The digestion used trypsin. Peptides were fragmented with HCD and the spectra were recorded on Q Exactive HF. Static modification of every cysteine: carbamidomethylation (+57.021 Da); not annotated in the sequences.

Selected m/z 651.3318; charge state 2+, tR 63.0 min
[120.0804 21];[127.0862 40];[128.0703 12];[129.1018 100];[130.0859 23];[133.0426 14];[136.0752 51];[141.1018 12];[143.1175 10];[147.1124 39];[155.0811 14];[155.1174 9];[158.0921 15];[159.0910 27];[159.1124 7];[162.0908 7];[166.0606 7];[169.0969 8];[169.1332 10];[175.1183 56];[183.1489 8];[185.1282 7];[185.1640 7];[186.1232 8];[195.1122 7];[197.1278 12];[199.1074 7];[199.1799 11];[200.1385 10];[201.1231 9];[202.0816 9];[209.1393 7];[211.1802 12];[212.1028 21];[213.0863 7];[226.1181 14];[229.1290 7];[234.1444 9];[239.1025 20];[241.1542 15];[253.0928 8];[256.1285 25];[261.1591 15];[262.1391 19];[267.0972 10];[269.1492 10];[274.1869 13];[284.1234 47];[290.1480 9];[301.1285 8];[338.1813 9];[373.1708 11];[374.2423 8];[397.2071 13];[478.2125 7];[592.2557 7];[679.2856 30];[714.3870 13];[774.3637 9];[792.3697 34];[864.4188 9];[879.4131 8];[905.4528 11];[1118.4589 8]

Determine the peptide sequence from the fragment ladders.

The 2+ precursor ion, m/z 651.3318, has neutral mass 1300.649 Da.

The y ladder begins at 19.018 (water plus a proton) and is read from the C-terminus:
y1 147.1124: +128.0946 = K
y2 262.1391: +115.0267 = D
y4 478.2125: +216.0734 = possibly D + T, or E + S (order not shown)
y5 592.2557: +114.0432 = N
y6 679.2856: +87.0299 = S
y7 792.3697: +113.0841 = L/I
y8 905.4528: +113.0831 = L/I
MH+ - last y ion: 396.20 = residues not identified by this step

b series, read from the N-terminus, starting from a proton (1.007):
b ion 155.0811: +154.0738 = possibly G + P (order not shown)
b ion 284.1234: +129.0423 = E
b ion 397.2071: +113.0837 = L/I

Combined: <154.0738>ELLLSN<216.0734>DK. These steps give only the mass of each gap. L = Leu or Ile.

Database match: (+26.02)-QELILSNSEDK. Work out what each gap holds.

154.0738: (+26.02)-Q, 154.074 by calculation
216.0734: SE, 216.075 by calculation
Peptide mass: 1300.651 Da (calculated).

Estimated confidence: 90%
Ions assigned:
ion	m/z
y1	147.1124
y2	262.1391
y4	478.2125
y5	592.2557
y6	679.2856
y7	792.3697
y8	905.4528
b1	155.0811
b2	284.1234
b3	397.2071
y1-H2O	129.1018
y1-NH3	130.0859
y3-H2O	373.1708
y7-H2O	774.3637
b2-NH3	267.0972
a1	127.0862
a2	256.1285